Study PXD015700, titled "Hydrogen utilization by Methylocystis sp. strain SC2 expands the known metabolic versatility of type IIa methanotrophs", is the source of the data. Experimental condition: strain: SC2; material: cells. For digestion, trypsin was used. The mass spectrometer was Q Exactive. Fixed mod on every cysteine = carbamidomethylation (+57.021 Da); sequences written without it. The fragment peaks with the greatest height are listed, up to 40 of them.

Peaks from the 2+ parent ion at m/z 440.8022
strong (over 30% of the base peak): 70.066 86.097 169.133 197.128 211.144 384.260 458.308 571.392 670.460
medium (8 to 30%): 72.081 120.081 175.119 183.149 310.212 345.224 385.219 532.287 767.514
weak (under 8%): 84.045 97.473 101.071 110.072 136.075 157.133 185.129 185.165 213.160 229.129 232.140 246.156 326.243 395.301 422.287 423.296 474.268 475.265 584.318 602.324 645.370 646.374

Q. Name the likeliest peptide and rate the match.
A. LPVILVAR (prob. 0.85); IPVILVAR (prob. 0.10)
Leucine and isoleucine cannot be told apart here.

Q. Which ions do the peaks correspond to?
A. [(70.066, "Imm-P"), (72.081, "Imm-V"), (86.097, "Imm-L/I"), (169.133, "int PV-CO"), (175.119, "y1"), (183.149, "a2"), (185.165, "int VI-CO"), (197.128, "int PV"), (211.144, "b2"), (213.160, "int VI"), (229.129, "y2-NH3"), (246.156, "y2"), (310.212, "b3"), (326.243, "int VIL"), (345.224, "y3"), (384.260, "y7^2+"), (395.301, "a4"), (423.296, "b4"), (458.308, "y4"), (571.392, "y5"), (670.460, "y6"), (767.514, "y7")]
Probable co-eluting peptide: RLDFLAQELGR, charge 3, m/z 439.91; its peaks: y2 232.140, b3 385.219, y4 474.268, b4 532.287, y5 602.324, b5 645.370